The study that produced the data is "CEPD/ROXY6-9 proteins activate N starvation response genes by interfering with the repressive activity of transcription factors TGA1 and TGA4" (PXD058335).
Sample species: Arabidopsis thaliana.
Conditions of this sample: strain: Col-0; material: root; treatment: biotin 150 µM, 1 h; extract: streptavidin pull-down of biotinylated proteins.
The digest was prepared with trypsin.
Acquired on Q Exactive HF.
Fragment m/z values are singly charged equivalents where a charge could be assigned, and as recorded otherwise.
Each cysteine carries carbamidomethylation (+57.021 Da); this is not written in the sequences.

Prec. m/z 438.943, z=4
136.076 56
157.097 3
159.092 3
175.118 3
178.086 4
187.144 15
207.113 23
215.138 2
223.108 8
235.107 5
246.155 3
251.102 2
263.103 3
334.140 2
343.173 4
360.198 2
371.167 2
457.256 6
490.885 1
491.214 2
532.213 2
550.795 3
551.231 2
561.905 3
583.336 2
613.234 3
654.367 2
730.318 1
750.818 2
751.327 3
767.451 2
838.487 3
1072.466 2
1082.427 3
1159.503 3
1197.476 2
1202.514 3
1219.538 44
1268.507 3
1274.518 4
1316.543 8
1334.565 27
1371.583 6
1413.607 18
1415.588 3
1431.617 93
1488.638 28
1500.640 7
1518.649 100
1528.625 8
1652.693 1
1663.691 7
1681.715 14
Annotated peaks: nothing assigned
Peptide candidates: no peptide assigned
Precursor neutral mass: 1751.743 Da